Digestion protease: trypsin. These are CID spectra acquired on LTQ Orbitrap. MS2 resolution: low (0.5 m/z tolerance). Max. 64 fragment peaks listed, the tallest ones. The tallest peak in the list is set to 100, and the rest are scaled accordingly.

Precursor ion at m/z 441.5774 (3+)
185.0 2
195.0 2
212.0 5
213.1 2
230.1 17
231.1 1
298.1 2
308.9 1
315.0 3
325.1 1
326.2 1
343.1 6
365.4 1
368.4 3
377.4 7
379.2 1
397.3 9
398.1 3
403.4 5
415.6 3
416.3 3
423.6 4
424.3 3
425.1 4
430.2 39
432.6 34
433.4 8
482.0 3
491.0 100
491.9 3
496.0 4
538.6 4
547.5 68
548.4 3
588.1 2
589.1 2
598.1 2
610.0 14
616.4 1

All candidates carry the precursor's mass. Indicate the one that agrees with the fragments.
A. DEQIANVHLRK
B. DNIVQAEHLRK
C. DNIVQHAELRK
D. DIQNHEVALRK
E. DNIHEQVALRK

Choice C, DNIVQHAELRK.

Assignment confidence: 0.99
Annotation: 416.3 = y3, 377.4 = y6(2+), 491.0 = y8(2+), 547.5 = y9(2+), 230.1 = b2, 343.1 = b3, 397.3 = y10-H2O(3+), 212.0 = b2-H2O, 424.3 = b4-H2O, 425.1 = b4-NH3